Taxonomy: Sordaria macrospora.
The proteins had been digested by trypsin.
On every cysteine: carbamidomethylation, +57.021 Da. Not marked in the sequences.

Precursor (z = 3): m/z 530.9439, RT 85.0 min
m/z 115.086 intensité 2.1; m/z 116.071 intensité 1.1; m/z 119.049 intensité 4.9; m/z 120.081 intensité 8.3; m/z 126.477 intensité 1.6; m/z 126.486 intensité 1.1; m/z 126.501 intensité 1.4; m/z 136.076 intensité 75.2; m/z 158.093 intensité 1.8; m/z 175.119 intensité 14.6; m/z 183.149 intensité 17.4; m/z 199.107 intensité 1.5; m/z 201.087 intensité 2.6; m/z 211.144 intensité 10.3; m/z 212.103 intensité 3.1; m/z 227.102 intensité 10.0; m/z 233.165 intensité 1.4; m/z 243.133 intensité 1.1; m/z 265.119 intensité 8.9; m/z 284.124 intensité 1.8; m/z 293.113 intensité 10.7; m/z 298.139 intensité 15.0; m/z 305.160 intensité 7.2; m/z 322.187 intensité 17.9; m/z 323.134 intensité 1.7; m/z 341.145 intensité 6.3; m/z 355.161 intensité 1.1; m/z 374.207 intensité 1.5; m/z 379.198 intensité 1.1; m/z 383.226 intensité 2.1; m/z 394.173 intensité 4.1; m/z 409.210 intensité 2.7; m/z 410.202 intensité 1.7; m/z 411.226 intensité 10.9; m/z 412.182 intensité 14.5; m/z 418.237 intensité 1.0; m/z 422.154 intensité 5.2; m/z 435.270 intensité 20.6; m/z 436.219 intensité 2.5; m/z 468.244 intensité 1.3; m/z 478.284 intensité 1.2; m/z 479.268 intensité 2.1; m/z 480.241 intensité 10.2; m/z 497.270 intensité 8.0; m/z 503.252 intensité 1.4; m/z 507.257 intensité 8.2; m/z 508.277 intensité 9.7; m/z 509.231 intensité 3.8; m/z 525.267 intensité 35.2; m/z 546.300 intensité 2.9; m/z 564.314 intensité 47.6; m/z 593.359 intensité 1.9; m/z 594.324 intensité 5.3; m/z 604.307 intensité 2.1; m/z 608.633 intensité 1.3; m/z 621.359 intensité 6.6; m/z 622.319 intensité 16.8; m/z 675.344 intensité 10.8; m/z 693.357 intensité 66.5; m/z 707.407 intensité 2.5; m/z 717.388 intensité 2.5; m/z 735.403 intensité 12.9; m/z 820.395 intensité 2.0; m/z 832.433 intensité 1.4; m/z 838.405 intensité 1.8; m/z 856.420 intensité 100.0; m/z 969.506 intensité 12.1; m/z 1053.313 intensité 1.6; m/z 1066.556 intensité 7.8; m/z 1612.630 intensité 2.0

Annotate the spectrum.
y1 (175.119); y2 (322.187); y3 (435.270); y4 (564.314); y5 (693.357); y6 (856.420); y7 (969.506); y8 (1066.556); b3 (212.103); b4 (341.145); b5 (412.182); b6 (525.267); b7 (622.319); b8 (735.403); y1-NH3 (158.093); y2-NH3 (305.160); y4-H2O (546.300); y5-H2O (675.344); y6-H2O (838.405); b4-H2O (323.134); b5-H2O (394.173); b6-H2O (507.257); b7-H2O (604.307); b8-H2O (717.388); a6 (497.270); a7 (594.324); a8 (707.407); LP-CO internal (183.149); PE-CO internal (199.107); EA internal (201.087); LP internal (211.144); PE internal (227.102); EL internal (243.133); YE-CO internal (265.119); GPE internal (284.124); YE internal (293.113); PEA internal (298.139); GPEA internal (355.161); PIY internal (374.207); PEAL internal (411.226); YEE internal (422.154); PIYE internal (503.252); PEALP internal (508.277); PEALPI internal (621.359); imm. F (120.081); imm. Y (136.076)

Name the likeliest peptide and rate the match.
  GGPEALPIYEELFR	99%